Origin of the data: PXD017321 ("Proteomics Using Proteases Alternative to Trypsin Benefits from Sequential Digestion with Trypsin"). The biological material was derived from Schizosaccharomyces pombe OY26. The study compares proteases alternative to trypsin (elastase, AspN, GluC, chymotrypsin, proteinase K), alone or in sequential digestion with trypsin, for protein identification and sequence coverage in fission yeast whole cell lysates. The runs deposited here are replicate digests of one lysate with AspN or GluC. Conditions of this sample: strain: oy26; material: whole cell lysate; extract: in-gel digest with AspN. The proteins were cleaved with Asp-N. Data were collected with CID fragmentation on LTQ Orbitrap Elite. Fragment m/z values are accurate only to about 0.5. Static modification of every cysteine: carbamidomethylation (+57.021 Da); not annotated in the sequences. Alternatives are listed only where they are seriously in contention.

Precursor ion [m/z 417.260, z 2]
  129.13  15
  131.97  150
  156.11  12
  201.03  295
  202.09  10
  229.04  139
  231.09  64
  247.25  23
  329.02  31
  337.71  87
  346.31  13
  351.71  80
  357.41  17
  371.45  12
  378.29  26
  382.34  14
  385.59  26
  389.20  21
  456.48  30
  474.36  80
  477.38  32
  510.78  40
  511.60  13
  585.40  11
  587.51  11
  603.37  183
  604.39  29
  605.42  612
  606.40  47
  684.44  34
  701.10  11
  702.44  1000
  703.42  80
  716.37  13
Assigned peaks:
131.97: y1 +L
231.09: y2 +V
378.29: y3 +F
477.38: y4 +V
605.42: y5 +K
229.04: b2 +DI
456.48: b4 +KV
603.37: b5 +F
702.44: b6 +V
684.44: b6-H2O
201.03: a2
604.39: b5 iso1
606.40: y5 iso1
703.42: b6 iso1
Plausible peptides:
1. DIKVFVL | 99%
Mods: none | Cleavages seen: 5 of 6 | Protein match: ATP-dependent RNA helicase dbp5 (dbp5, Q09747) | Residues: 254-260 | Organism: Schizosaccharomyces pombe | Stretches of unproven order: D1-I2